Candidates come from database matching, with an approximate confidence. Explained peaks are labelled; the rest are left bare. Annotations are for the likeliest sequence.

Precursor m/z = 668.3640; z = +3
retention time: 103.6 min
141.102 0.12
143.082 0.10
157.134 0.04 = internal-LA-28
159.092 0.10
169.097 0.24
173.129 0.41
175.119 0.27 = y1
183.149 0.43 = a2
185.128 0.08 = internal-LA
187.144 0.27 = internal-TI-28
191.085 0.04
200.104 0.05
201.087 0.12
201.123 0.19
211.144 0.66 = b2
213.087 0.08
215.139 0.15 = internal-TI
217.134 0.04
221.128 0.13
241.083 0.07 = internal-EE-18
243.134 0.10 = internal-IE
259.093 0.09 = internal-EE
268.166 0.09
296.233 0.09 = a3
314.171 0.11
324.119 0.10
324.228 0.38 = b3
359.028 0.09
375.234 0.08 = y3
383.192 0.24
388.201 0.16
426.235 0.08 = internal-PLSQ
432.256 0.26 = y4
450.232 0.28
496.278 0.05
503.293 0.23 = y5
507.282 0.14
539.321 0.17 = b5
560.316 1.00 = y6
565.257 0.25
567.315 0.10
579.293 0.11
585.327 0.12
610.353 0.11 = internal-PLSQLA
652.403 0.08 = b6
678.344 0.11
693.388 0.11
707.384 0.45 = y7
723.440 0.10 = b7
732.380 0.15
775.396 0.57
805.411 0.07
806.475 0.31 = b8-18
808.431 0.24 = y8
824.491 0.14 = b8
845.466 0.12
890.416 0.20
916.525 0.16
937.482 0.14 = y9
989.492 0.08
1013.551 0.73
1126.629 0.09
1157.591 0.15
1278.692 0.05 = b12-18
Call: IPLSQLATIEETFGAGSIR, probability 99%
Modified residues: none
Error: -1.7 ppm
Intensity explained: 50%
Source protein: Heavy metal efflux pump, CzcA family (MXAN_0983, Q1DDM9)
Taxon: Myxococcus xanthus
Looks chimeric with: SIAELAIFPAVDPLDSTSR (3+, m/z 668.02): b2 201.123, y4 450.232, y5 565.257, b6 585.327, y6 678.344, y7 775.396, y8 890.416, y9 989.492

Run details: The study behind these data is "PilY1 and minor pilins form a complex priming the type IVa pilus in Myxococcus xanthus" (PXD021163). The specimen is from Myxococcus xanthus DK 1622. Experimental condition: strain: DK1622 derivative. Protease: trypsin. MS/MS acquired on Q Exactive.